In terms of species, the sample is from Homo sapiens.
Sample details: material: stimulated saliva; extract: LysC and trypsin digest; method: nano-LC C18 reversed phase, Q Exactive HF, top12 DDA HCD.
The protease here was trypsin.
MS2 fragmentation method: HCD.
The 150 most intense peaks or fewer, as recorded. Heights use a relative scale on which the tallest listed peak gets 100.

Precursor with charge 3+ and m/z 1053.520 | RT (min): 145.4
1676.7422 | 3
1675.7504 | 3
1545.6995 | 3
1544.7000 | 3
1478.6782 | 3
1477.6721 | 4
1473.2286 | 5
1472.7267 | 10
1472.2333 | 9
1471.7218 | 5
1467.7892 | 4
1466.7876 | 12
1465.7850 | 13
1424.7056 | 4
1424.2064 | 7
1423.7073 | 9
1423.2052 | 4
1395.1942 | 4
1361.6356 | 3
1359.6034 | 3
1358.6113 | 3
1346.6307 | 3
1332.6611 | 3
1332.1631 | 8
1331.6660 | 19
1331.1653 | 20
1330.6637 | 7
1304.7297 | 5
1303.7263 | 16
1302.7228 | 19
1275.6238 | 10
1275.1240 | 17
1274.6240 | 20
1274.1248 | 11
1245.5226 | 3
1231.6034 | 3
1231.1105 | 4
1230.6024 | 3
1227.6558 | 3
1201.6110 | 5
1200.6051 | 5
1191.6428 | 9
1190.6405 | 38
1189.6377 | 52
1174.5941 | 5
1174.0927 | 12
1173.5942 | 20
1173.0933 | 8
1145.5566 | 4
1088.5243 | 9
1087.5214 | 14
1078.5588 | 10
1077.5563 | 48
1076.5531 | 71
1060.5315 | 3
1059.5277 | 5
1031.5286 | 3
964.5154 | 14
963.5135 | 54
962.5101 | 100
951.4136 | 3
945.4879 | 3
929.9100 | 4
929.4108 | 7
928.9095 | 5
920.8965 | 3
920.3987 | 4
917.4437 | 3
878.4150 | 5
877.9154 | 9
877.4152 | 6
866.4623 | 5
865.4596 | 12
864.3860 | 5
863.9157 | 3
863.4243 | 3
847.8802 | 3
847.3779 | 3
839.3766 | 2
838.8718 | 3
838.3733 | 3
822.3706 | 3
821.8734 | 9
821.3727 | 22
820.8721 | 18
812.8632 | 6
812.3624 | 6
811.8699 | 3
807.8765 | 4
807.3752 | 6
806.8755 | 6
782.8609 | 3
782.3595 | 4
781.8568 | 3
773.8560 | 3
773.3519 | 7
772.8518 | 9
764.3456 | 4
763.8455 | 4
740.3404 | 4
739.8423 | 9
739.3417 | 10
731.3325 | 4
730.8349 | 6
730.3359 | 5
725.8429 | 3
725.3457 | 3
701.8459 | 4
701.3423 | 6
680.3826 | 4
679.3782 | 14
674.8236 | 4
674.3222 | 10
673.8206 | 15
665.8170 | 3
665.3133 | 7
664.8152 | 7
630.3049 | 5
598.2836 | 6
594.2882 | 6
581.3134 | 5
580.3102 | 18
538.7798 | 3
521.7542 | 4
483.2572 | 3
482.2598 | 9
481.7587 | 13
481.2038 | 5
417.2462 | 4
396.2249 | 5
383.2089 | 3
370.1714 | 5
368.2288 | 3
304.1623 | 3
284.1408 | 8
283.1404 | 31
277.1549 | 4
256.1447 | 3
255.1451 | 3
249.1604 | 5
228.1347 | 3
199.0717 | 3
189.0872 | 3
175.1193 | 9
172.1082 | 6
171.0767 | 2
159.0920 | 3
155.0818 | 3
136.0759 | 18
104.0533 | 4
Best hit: ESPGQLSDYRVENSMYIINPWVYLER
Reliability: near certain, 99%
Calculated monoisotopic mass: 3157.5179 Da
Explained intensity: 76%
Protein match: Protein LEG1 homolog (LEG1, Q6P5S2)
Position in protein: 35-60
Neutral mass: 3157.538 Da
Fragment assignments: 962.5101 = y7, 1076.5531 = y8, 963.5135 = y7 13C, 1189.6377 = y9, 1077.5563 = y8 13C, 1190.6405 = y9 13C, 283.1404 = PGQ internal, 1274.6240 = y20++ 13C, 1173.5942 = y18++ 13C, 1331.1653 = y21++ 13C, 1302.7228 = y10, 1331.6660 = y21++ 13C2, 136.0759 = Imm-Y, 580.3102 = y4, 1275.1240 = y20++ 13C2, 1303.7263 = y10 13C, 964.5154 = y7 13C2, 679.3782 = y5, 481.7587 = y7++, 1465.7850 = y11, 1466.7876 = y11 13C, 1174.0927 = y18++ 13C2, 865.4596 = y6, 1274.1248 = y20++, 1078.5588 = y8 13C2, 1472.7267 = y24++ 13C2, 1275.6238 = y20++ 13C3, 1191.6428 = y9 13C2, 1472.2333 = y24++ 13C, 772.8518 = b14-H2O++, 1423.7073 = y23++ 13C, 482.2598 = y7++ 13C, 175.1193 = y1, 1173.0933 = y18++, 1332.1631 = y21++ 13C3, 284.1408 = PW internal, 1330.6637 = y21++, 773.3519 = b14-H2O++ 13C, 929.4108 = b16++ 13C, 1424.2064 = y23++ 13C2, 598.2836 = PGQLSD internal, 594.2882 = b6-H2O, 866.4623 = y6 13C, 249.1604 = YI-CO internal, 928.9095 = b16++, 396.2249 = PGQL internal, 581.3134 = y4 13C, 1304.7297 = y10 13C2, 1059.5277 = y8-NH3, 1471.7218 = y24++, 1174.5941 = y18++ 13C3, 481.2038 = b5-H2O, 1473.2286 = y24++ 13C3, 370.1714 = SPGQ internal, 1231.1105 = y19++ 13C, 1424.7056 = y23++ 13C3, 1467.7892 = y11 13C2, 680.3826 = y5 13C, 1423.2052 = y23++, 277.1549 = YI internal, 920.3987 = b16-NH3++, 417.2462 = y3, 104.0533 = Imm-M, 929.9100 = b16++ 13C2, 782.3595 = b14++ 13C, 189.0872 = a2, 1231.6034 = y19++ 13C2, 773.8560 = b14-H2O++ 13C2, 159.0920 = Imm-W, 1676.7422 = b15-H2O 13C, 838.8718 = b15-NH3++, 781.8568 = b14++, 847.3779 = b15++, 383.2089 = PWV internal, 538.7798 = y8++, 483.2572 = PGQLS internal, 847.8802 = b15++ 13C, 945.4879 = y7-NH3, 199.0717 = b2-H2O, 838.3733 = b15-H2O++, 155.0818 = PG internal, 1544.7000 = b14-H2O, 1361.6356 = b12, 256.1447 = PW-CO internal, 1545.6995 = b14-H2O 13C, 304.1623 = y2, 1060.5315 = y8-NH3 13C, 228.1347 = IN internal, 1675.7504 = b15-H2O, 782.8609 = b14++ 13C2, 920.8965 = b16-NH3++ 13C, 1230.6024 = y19++, 839.3766 = b15-NH3++ 13C